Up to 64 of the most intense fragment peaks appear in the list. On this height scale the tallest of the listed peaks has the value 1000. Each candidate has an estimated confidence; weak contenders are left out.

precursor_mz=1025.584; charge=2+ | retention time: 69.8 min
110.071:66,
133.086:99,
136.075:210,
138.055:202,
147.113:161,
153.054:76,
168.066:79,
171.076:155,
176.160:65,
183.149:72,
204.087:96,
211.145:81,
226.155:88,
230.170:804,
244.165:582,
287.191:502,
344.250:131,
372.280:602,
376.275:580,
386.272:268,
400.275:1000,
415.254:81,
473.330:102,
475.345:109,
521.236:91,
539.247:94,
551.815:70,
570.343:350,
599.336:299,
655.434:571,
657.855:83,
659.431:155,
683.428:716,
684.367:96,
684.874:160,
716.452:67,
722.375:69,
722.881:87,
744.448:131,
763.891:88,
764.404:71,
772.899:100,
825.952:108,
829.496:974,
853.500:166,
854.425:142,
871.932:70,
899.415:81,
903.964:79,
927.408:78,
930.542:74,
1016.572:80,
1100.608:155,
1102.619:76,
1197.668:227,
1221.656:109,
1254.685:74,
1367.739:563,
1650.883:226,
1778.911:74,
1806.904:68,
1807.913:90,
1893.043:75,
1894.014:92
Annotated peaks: internal P(+15.99)G 171.08 | cleaved tag 230.17 | b1 287.19 | a2 372.28 | y1 376.28 | b2 400.28 | y2 475.35 | internal P(+15.99)GPP(+15.99)GT 539.25 | b4 570.34 | y10^2 599.34 | a5 655.43 | y4 659.43 | b5 683.43 | y12^2 684.37 | y12^2 M+1 684.87 | y5 716.45 | y15^2 825.95 | y6 829.50 | b7 853.50 | y7 930.54 | p-H2O^2 1016.57 | y9 1100.61 | b10-H2O 1102.62 | y10 1197.67 | b11 1221.66 | y11 1254.69 | y12 1367.74 | y15 1650.88
Candidates:
1. (+229.16)-GIP(+15.99)GLP(+15.99)GPP(+15.99)GTP(+15.99)GPSVK(+229.16) (prob. 75%)
2. none of these (prob. 25%)

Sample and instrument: Organism: Bos taurus. The sample: material: serum; time: 12-24 h after calving; mixed groups: retained placenta and physiologic puerperium samples plus pooled internal standard. Protein cleavage by trypsin. For these measurements the instrument was Q Exactive.